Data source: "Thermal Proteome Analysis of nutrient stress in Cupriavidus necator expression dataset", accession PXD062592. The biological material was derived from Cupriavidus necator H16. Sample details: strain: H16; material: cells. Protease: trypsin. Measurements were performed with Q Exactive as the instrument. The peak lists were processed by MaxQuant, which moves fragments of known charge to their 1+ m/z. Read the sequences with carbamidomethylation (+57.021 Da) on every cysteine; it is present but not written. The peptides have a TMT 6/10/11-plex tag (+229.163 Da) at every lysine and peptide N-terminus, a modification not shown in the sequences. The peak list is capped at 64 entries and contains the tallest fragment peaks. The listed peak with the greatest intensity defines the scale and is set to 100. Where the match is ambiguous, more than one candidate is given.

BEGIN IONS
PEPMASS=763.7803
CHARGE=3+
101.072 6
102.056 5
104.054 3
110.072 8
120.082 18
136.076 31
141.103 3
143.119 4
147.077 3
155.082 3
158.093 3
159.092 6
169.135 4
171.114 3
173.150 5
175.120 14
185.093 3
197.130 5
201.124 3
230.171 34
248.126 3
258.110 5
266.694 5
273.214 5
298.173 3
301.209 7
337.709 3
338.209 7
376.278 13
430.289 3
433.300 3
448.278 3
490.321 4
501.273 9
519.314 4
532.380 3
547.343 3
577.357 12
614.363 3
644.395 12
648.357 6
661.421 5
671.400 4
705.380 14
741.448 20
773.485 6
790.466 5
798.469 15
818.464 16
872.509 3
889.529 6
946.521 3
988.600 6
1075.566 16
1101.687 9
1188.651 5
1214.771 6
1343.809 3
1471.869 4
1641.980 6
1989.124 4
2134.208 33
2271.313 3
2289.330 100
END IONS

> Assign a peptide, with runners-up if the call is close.
AFAEGLQEILVVEEKR
How sure: near certain

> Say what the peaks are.
101.072: immonium Q | 102.056: immonium E | 120.082: immonium F | 158.093: y1-17 | 175.120: y1 | 230.171: cleaved tag | 258.110: AEG internal | 266.694: y2^2+ | 273.214: a1 | 301.209: b1 | 448.278: b2 | 519.314: b3 | 532.380: y2 | 644.395: y3-17 | 648.357: b4 | 661.421: y3 | 705.380: b5 | 790.466: y4 | 818.464: b6 | 872.509: y5-17 | 889.529: y5 | 946.521: b7 | 988.600: y6 | 1075.566: b8 | 1101.687: y7 | 1188.651: b9 | 1214.771: y8 | 1343.809: y9 | 1471.869: y10 | 1641.980: y12 | 1989.124: y15 | 2289.330: prec